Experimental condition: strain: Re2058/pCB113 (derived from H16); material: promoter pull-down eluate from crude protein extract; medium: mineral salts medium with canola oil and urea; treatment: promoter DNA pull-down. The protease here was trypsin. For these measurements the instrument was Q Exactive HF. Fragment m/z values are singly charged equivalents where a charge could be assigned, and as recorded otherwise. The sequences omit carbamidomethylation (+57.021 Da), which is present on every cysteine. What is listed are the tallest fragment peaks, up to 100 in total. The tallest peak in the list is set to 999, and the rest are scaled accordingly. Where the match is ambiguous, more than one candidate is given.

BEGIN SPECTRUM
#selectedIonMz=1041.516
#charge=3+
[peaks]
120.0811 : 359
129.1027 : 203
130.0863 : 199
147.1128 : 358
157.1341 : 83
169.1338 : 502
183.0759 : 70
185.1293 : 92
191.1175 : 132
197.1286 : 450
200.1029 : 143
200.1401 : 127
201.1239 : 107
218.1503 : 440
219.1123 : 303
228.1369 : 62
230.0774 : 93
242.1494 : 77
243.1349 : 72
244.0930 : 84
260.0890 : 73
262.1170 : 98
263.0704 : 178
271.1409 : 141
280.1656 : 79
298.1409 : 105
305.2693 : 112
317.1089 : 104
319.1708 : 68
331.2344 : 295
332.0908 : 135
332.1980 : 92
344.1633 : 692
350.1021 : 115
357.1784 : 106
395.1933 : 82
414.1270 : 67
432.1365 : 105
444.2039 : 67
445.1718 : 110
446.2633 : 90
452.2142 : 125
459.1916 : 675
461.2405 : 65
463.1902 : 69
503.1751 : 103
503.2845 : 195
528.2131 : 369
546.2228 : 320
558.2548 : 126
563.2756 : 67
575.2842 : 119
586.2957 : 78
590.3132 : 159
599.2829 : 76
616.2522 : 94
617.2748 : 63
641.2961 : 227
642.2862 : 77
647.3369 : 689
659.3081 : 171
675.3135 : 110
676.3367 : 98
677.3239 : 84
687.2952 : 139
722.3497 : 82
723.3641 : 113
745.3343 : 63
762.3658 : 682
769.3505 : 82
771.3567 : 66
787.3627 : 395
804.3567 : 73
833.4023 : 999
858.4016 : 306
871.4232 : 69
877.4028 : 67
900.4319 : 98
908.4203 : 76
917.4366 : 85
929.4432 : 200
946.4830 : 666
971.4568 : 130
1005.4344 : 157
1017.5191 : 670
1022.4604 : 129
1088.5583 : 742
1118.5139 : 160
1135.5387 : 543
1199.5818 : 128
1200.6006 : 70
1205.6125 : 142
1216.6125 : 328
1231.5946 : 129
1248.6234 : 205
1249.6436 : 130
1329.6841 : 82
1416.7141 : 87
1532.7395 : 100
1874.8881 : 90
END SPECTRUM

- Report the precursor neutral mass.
  The neutral mass is 3121.526 Da, from (m/z − 1.00728) × 3.

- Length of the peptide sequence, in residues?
  Length: 30 residues.

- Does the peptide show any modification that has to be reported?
  Modified: yes (oxidation on M14).

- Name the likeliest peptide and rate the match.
  FAIENFADNLLPVM(+15.99)DSLQAALADGSGDIAK [0.99]

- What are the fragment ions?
  y1+ 147.1128
y2+ 218.1503
y3+ 331.2344
y4+ 446.2633
y5+ 503.2845
y6+ 590.3132
y7+ 647.3369
y8+ 762.3658
y9+ 833.4023
y10+ 946.4830
y11+ 1017.5191
y12+ 1088.5583
y13+ 1216.6125
y14+ 1329.6841
y15+ 1416.7141
y19+ 1874.8881
b2+ 219.1123
b3+ 332.1980
b4+ 461.2405
b5+ 575.2842
b6+ 722.3497
b8+ 908.4203
b9+ 1022.4604
b10+ 1135.5387
b11+ 1248.6234
y1-H2O+ 129.1027
y1-NH3+ 130.0863
y2-H2O+ 200.1401
y2-NH3+ 201.1239
y5-H2O++ 243.1349
y8-NH3+ 745.3343
y10-NH3+ 929.4432
y13-NH3+ 1199.5818
b5-NH3+ 558.2548
b9-NH3+ 1005.4344
b10-NH3+ 1118.5139
b11-NH3+ 1231.5946
a2+ 191.1175
int AI-CO 157.1341
int PV-CO 169.1338
int AI 185.1293
int PV 197.1286
int QA 200.1029
int DN 230.0774
int LQ 242.1494
int EN 244.0930
int DGS 260.0890
int NF 262.1170
int M(+15.99)D 263.0704
int QAA 271.1409
int DGSG 317.1089
int M(+15.99)DS-H2O 332.0908
int PVM(+15.99) 344.1633
int M(+15.99)DS 350.1021
int IEN 357.1784
int PVM(+15.99)D 459.1916
int PVM(+15.99)DS 546.2228
int PVM(+15.99)DSL 659.3081
imm F 120.0811